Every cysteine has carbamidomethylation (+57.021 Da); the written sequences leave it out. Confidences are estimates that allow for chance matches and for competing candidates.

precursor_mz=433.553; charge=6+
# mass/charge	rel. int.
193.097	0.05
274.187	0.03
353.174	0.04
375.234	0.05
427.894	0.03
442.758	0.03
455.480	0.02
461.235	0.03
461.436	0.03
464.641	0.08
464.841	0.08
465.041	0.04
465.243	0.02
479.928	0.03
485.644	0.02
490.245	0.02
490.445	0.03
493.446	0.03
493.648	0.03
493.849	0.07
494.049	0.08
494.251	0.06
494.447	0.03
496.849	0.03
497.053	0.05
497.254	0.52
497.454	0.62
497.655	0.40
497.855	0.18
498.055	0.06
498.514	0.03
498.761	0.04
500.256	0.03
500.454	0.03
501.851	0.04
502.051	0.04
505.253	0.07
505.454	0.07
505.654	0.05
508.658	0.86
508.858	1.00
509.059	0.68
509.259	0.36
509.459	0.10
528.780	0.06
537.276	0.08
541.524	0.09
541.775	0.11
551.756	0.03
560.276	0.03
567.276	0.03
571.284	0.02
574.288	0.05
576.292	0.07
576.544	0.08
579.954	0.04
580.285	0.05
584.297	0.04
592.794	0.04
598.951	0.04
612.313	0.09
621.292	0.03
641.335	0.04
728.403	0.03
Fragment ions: 274.19 (y2 +VR); 375.23 (y3 +T); 728.40 (y6 +PQQ); 442.76 (y7^2 +R); 528.78 (y9^2 +GD); 641.34 (y11^2 +PQ); 427.89 (y11^3); 479.93 (y12^3 +R); 537.28 (y14^3 +GD); 612.31 (y16^3 +PQ); 584.30 (y10-NH3^2)
Putative peptide: GGYRGDRPQGDRPQGDRPQQTVR [90%]
PTMs: none; Explained intensity: 7%; From protein: Translation initiation factor IF-2 (infB, Q9AC25); Organism: Caulobacter vibrioides

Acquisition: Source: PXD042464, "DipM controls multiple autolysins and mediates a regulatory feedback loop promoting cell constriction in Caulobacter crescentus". Sample from Caulobacter vibrioides. The sample: strain: NA1000 derivative; material: cells; extract: anti-FLAG co-immunoprecipitation after formaldehyde crosslinking. Peptides were generated by digestion with trypsin. Fragment spectra were generated by HCD and measured on Q Exactive Plus.